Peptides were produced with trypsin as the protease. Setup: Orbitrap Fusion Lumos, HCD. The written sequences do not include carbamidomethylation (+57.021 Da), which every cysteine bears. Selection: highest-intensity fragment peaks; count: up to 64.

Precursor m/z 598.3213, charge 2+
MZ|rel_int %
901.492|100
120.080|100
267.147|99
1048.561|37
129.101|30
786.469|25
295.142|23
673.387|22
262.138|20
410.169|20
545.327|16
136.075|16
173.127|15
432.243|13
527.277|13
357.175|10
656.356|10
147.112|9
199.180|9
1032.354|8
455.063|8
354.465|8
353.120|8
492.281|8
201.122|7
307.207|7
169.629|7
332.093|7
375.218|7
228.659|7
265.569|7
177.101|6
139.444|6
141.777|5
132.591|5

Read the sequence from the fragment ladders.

The precursor ion at m/z 598.3213 carries charge 2+, so its neutral mass is 1194.628 Da.

y ladder as read from the C-terminus, with water plus a proton (19.018) as the base:
y2 262.138: +243.120 = tentatively D + K, or G + W, or R + S, order unknown
y3 375.218: +113.080 = L/I
y4 432.243: +57.025 = G
y5 545.327: +113.084 = L/I
y6 673.387: +128.060 = Q
y7 786.469: +113.082 = L/I
y8 901.492: +115.023 = D
y9 1048.561: +147.069 = F
Gap from the last y ion to MH+: 147.07 = F

b fragments, read from the N-terminus, starting with one proton (1.007):
b2 295.142: +294.135 = tentatively F + F
b3 410.169: +115.027 = D

That gives FFDLQLGL{243.120}; these steps do not settle the rest. L stands for leucine or isoleucine, which have the same mass.

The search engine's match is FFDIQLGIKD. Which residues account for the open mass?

243.120 = KD (calculated 243.122)
Its calculated mass is 1194.628 Da, and the precursor gives 1194.628.

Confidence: confident
Peak annotations:
mz,ion
120.08,Imm-F
262.14,y2
267.15,a2
295.14,b2
357.18,int(DIQ)
375.22,y3
410.17,b3
432.24,y4
545.33,y5
656.36,y6-NH3
673.39,y6
786.47,y7
901.49,y8
1048.56,y9